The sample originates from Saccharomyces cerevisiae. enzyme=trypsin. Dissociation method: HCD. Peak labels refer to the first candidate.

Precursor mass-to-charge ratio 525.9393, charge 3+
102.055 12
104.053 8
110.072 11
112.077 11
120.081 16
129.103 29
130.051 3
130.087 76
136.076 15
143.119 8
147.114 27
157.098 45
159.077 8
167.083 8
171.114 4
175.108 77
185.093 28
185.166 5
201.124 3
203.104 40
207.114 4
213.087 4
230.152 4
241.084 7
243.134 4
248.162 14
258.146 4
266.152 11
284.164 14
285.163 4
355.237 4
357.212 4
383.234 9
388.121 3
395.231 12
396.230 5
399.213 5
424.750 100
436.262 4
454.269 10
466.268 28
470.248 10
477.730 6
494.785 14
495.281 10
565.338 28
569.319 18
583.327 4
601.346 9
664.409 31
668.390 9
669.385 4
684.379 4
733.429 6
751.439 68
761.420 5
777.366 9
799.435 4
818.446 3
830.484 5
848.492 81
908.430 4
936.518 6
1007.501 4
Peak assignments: 399.213 (y3 +HSR), 470.248 (y4 +A), 569.319 (y5 +V), 285.163 (y5 2+), 668.390 (y6 +V), 799.435 (y7 +M), 357.212 (b3 +KLD), 777.366 (b7), 908.430 (b8 +M), 1007.501 (b9 +V), 396.230 (b4-H2O), 102.055 (imm. E), 104.053 (imm. M), 110.072 (imm. H), 120.081 (imm. F)
First choice: KLDGSFEMVVAHSR
Certainty: 90%
Close rivals: none
Modified residues: none
Chemical formula: C68H110N20O21S
Mass error: +5.4 ppm
Bonds covered: 6 of 13
Neutral mass: 1574.796 Da
Residues whose order the peaks leave open: K1-D3, G4-E7, H12-R14